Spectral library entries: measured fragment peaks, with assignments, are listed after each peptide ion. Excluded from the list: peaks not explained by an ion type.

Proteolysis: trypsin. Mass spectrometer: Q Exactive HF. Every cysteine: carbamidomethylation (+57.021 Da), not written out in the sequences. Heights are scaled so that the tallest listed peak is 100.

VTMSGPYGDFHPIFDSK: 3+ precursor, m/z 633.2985
m/z=136.076 intensity=65 annotation=imm(Y)
m/z=147.113 intensity=49 annotation=y1
m/z=173.129 intensity=43 annotation=a2
m/z=183.112 intensity=24 annotation=b2-H2O
m/z=201.123 intensity=100 annotation=b2
m/z=216.134 intensity=9 annotation=y2-H2O
m/z=234.145 intensity=52 annotation=y2
m/z=314.152 intensity=9 annotation=b3-H2O
m/z=349.171 intensity=10 annotation=y3
m/z=433.171 intensity=10 annotation=PYGD internal
m/z=473.238 intensity=10 annotation=PIFD internal
m/z=496.239 intensity=16 annotation=y4
m/z=706.376 intensity=53 annotation=y6
m/z=990.498 intensity=11 annotation=y8
m/z=1162.546 intensity=15 annotation=y10
Estimated confidence: 0.99

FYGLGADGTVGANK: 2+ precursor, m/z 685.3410
m/z=120.081 intensity=85 annotation=imm(F)
m/z=129.066 intensity=3 annotation=GA internal
m/z=129.102 intensity=22 annotation=y1-H2O
m/z=130.087 intensity=3 annotation=y1-NH3
m/z=136.076 intensity=91 annotation=imm(Y)
m/z=143.118 intensity=17 annotation=GL-CO internal
m/z=147.113 intensity=13 annotation=y1
m/z=171.113 intensity=10 annotation=GL internal
m/z=183.112 intensity=2 annotation=TV-H2O internal
m/z=201.124 intensity=4 annotation=TV internal
m/z=221.092 intensity=7 annotation=YG internal
m/z=228.133 intensity=8 annotation=GLG internal
m/z=244.093 intensity=3 annotation=GAD internal
m/z=244.129 intensity=2 annotation=y2-NH3
m/z=261.155 intensity=19 annotation=y2
m/z=283.144 intensity=100 annotation=a2
m/z=311.139 intensity=41 annotation=b2
m/z=332.192 intensity=7 annotation=y3
m/z=334.177 intensity=3 annotation=YGL internal
m/z=368.160 intensity=55 annotation=b3
m/z=389.214 intensity=41 annotation=y4
m/z=488.283 intensity=15 annotation=y5
m/z=589.333 intensity=3 annotation=y6
m/z=646.350 intensity=24 annotation=y7
m/z=761.375 intensity=16 annotation=y8
m/z=832.408 intensity=11 annotation=y9
m/z=871.430 intensity=3 annotation=y10-H2O
m/z=889.438 intensity=38 annotation=y10
m/z=1002.520 intensity=3 annotation=y11
m/z=1059.540 intensity=29 annotation=y12
Estimated confidence: 0.99

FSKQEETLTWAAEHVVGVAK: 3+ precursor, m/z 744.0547
m/z=159.091 intensity=100 annotation=imm(W)
m/z=201.123 intensity=13 annotation=y2-NH3
m/z=207.111 intensity=14 annotation=a2
m/z=216.133 intensity=36 annotation=SK internal
m/z=218.149 intensity=23 annotation=y2
m/z=235.107 intensity=14 annotation=b2
m/z=338.144 intensity=9 annotation=AEH internal
m/z=374.238 intensity=43 annotation=y4
m/z=473.307 intensity=45 annotation=y5
m/z=572.371 intensity=20 annotation=y6
m/z=709.431 intensity=20 annotation=y7
m/z=909.507 intensity=38 annotation=y9
m/z=980.545 intensity=52 annotation=y10
m/z=1046.513 intensity=15 annotation=b9-H2O
m/z=1166.621 intensity=39 annotation=y11
Estimated confidence: 0.99